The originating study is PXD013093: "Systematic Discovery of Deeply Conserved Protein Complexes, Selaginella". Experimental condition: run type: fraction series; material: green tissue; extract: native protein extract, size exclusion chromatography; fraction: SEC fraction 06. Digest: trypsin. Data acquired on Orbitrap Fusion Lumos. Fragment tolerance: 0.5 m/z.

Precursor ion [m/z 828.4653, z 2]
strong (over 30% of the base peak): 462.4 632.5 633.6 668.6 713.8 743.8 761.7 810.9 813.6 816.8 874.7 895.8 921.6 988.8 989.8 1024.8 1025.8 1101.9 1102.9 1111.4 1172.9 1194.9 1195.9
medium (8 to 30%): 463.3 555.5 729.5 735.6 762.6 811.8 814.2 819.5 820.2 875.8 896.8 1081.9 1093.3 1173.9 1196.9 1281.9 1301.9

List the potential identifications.
AVLAEALNLEGLSLDK
Reliability: very strong, 99%

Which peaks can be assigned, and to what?
y4	462.4
y6	632.5
y7	761.7
y8	874.7
y9	988.8
y10	1101.9
y11	1172.9
y12	1301.9
y14++	743.8
b6	555.5
b7	668.6
b9	895.8
b10	1024.8
b11	1081.9
b12	1194.9
b13	1281.9
prec-H2O++	819.5
y4 isotope	463.3
y6 isotope	633.6
y7 isotope	762.6
y8 isotope	875.8
b9 isotope	896.8
y9 isotope	989.8
b10 isotope	1025.8
y11 isotope	1173.9
b12 isotope	1195.9

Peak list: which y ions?
y4, y6, y7, y8, y9, y10, y11, y12 and y14.

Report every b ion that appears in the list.
b6, b7, b9, b10, b11, b12 and b13.